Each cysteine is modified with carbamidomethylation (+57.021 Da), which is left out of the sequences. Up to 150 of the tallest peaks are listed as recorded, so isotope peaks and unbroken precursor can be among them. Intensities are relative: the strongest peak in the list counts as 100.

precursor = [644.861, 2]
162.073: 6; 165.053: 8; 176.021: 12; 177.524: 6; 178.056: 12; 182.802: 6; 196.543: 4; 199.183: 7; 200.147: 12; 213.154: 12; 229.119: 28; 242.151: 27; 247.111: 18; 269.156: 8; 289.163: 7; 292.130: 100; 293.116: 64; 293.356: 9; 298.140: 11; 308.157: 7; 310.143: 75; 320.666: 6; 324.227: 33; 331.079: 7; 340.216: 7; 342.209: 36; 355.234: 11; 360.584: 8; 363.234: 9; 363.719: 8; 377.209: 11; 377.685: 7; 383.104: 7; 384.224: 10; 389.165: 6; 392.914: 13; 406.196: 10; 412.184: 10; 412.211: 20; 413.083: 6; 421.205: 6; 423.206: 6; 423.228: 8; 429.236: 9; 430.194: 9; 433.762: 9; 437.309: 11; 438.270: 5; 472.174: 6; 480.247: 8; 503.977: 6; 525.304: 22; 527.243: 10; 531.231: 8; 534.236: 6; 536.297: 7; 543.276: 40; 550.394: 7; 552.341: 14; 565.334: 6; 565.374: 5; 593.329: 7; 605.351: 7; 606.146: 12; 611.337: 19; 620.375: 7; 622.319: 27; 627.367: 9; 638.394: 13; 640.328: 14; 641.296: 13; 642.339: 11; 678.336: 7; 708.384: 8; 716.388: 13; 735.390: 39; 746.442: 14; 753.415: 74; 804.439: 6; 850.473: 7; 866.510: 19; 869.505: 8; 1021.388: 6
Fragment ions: 292.130 y2-H2O | 310.143 y2 | 753.415 b7 | 293.116 y2-NH3 | 543.276 b5 | 735.390 b7-H2O | 342.209 b3 | 324.227 PLL internal | 229.119 b2 | 622.319 b6-H2O | 866.510 b8 | 640.328 b6 | 746.442 y6 | 355.234 LLQ internal | 406.196 y3-NH3 | 430.194 DLSN internal | 429.236 b4 | 423.228 y3 | 438.270 NPLL internal | 565.374 PLLLQ internal
Best candidate: IDLSNPLLLQY (secure, 99%)
Mods: none; Elemental formula: C60H97N13O18; Calculated monoisotopic mass: 1287.7075 Da; Taxon: Plasmodium falciparum; Precursor neutral mass: 1287.707 Da; Cleavage: one end was not made by the enzyme; Order not fixed by the main ion series: I1-D2, Q10-Y11

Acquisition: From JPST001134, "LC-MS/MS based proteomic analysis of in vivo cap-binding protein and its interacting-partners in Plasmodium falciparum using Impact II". The sample was prepared from Plasmodium falciparum 3D7. Conditions of this sample: strain: 3D7. The proteins were cleaved with trypsin. These spectra were measured on impact II.